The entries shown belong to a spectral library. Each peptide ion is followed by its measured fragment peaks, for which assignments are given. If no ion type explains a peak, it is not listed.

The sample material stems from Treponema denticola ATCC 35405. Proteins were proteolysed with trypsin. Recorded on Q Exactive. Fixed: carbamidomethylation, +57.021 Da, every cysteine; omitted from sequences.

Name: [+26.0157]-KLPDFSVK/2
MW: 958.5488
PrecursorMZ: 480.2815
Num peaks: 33
120.081 243 immonium F
127.123 390 a1
129.102 521 y1-H2O
130.086 431 y1-NH3
147.113 470 y1
155.118 999 b1
185.092 46 int PD-CO
213.087 344 int PD
217.098 28 int FS-H2O
228.171 33 y2-H2O
235.108 73 int FS
240.206 99 a2
246.181 148 y2
250.192 48 b2-H2O
251.175 125 b2-NH3
268.202 141 b2
332.123 35 int DFS-H2O
333.213 130 y3
350.136 42 int DFS
360.155 245 int PDF
447.187 215 int PDFS
462.273 32 b4-H2O
463.256 92 b4-NH3
471.769 36 precursor-NH3²⁺
595.308 66 y5
610.322 88 b5-NH3
627.352 54 b5
674.352 29 y6-H2O
692.361 387 y6
696.373 27 b6-H2O
697.357 115 b6-NH3
714.380 31 b6
805.440 50 y7
Probability: 90%

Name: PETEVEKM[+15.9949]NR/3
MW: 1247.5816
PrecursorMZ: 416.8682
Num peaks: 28
158.093 106 y1-NH3
175.119 373 y1
199.108 812 a2
227.102 509 b2
272.135 124 y2-NH3
289.162 300 y2
310.140 88 b3-H2O
328.151 293 b3
330.166 90 int TEV
338.169 88 y5-H2O²⁺
342.130 284 int ETE-H2O
360.140 130 int ETE
364.708 176 y6-CH4SO²⁺
372.199 999 y3-CH4SO
396.706 87 y6²⁺
436.198 319 y3
439.184 141 b4-H2O
457.192 386 b4
500.295 788 y4-CH4SO
528.266 87 a5
556.265 82 b5
564.292 292 y4
629.337 871 y5-CH4SO
675.326 75 y5-H2O
693.334 303 y5
728.405 530 y6-CH4SO
792.405 181 y6
857.446 226 y7-CH4SO
Probability: 99%